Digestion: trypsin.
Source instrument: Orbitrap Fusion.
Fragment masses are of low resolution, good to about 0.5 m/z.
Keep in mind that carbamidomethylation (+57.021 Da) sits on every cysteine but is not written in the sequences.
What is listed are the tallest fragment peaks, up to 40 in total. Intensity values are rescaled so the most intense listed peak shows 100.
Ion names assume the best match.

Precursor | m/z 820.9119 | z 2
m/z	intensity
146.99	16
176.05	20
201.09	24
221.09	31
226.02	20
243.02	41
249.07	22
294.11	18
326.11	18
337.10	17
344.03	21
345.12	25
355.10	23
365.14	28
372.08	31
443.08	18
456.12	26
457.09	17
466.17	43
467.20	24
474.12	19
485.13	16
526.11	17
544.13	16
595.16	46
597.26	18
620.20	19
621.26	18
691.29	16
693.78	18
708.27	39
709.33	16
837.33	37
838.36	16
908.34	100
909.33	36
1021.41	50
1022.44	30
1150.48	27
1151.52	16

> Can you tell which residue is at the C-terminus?
Lysine, symbol K.

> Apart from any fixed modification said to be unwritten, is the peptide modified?
Negative.

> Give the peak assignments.
146.99 (y_1 +K), 294.11 (y_2 +F), 365.14 (y_3 +A), 466.17 (y_4 +T), 595.16 (y_5 +E), 708.27 (y_6 +I), 837.33 (y_7 +E), 908.34 (y_8 +A), 1021.41 (y_9 +I), 1150.48 (y_10 +E), 249.07 (b_2 +FT), 620.20 (b_5 +NQE), 691.29 (y_6-NH3), 345.12 (b_3-H2O), 474.12 (b_4-NH3), 221.09 (a_2), 709.33 (y_6 M+1), 838.36 (y_7 M+1), 909.33 (y_8 M+1), 1022.44 (y_9 M+1), 1151.52 (y_10 M+1)

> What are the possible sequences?
FTNQEIAEIETAFK (0.99)

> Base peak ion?
The annotation at m/z 908.34 is y_8, which stands for the last 8 residues (AEIETAFK), charge 1+.

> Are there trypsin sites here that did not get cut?
None present.

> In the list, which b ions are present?
b2 and b5.

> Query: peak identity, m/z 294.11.
The annotation at m/z 294.11 is y_2, which stands for the last 2 residues (FK), charge 1+.